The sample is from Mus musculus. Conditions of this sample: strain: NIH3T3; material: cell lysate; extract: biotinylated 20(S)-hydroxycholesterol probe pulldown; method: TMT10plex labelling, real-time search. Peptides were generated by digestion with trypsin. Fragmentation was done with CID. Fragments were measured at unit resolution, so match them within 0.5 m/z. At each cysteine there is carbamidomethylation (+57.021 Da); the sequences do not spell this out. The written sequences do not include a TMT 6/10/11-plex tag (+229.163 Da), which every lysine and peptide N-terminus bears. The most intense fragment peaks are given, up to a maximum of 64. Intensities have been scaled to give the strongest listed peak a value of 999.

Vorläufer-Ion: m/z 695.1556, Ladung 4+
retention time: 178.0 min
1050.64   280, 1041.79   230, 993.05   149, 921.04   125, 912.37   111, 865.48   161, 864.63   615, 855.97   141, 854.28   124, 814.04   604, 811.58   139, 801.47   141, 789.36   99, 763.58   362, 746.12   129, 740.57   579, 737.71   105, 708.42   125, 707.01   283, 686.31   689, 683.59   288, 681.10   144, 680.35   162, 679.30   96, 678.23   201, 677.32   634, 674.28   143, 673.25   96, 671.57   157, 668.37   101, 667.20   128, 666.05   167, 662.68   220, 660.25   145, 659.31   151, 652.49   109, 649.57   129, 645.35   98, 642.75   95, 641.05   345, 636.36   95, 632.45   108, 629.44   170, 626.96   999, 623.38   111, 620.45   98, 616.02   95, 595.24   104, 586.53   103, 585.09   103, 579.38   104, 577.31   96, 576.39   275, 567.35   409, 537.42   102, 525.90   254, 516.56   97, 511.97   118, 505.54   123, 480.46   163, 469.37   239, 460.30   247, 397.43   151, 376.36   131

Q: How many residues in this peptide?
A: 22 residues long.

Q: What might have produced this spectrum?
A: IHVVDSGLTFNLPYPLILRPQR (99%)

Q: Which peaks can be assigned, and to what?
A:
  397.43 b5^2+
  469.37 b7^2+
  480.46 b2
  525.90 b8^2+
  576.39 b9^2+
  579.38 b3
  626.96 y10^2+
  683.59 y11^2+
  707.01 b11^2+
  740.57 y12^2+
  763.58 b12^2+
  814.04 y13^2+
  864.63 y14^2+
  921.04 y15^2+
  993.05 y17^2+
  1050.64 b8 or y18^2+